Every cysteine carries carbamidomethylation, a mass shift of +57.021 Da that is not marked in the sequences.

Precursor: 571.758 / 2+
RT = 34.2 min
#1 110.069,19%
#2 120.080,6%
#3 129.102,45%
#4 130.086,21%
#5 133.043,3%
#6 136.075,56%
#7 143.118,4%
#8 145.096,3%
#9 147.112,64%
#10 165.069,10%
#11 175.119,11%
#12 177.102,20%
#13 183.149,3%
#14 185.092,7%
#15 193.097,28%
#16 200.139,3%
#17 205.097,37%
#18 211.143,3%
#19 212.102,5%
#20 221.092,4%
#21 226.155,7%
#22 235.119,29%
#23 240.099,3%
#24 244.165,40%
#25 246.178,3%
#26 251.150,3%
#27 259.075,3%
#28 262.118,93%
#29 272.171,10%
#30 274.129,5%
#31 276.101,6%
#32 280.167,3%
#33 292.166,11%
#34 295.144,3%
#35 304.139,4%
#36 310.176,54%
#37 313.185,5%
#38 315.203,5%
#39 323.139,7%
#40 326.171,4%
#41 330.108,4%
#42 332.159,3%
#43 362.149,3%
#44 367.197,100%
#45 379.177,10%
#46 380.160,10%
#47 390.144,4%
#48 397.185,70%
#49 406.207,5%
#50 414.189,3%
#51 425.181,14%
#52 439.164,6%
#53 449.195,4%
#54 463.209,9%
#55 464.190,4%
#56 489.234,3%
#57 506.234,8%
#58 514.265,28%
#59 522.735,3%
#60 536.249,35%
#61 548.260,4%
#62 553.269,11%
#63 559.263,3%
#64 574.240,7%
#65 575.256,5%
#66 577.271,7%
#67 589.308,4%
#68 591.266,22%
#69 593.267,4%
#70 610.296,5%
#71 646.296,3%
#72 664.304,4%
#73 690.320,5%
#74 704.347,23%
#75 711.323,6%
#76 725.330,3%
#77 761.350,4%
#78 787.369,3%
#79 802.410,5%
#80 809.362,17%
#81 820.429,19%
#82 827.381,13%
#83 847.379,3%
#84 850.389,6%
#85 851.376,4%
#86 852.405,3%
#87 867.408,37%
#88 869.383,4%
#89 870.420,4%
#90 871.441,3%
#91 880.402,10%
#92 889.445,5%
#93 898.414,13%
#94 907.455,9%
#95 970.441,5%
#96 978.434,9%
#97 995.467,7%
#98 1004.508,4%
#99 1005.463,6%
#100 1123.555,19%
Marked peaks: {"136.075": "imm(Y)", "867.408": "y6", "704.347": "y5", "591.266": "y4", "175.119": "y1", "978.434": "y7-NH3", "463.209": "y3", "995.467": "y7", "574.240": "y4-NH3", "276.101": "b2", "439.164": "b3", "850.389": "y6-NH3", "212.102": "b2-CH4SO", "259.075": "b2-NH3", "133.043": "imm(C(cam))"}
Match: M(+15.99)QYIQCQR - 99%
Elemental formula: C46H75N15O15S2; Share of listed intensity explained: 16%; Bonds covered: 6 of 7; Precursor neutral mass: 1141.501 Da

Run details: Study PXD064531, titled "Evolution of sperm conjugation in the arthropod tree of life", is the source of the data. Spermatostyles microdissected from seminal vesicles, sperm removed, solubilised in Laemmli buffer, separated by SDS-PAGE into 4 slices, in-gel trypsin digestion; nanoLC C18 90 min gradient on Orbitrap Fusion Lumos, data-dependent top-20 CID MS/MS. Experimental condition: organism: Cuerna striata; material: spermatostyles (pooled from several males); extract: SDS-PAGE gel slice, in-gel tryptic digest; fraction: gel slice 4. The digest was prepared with trypsin. For these measurements the instrument was Orbitrap Fusion Lumos.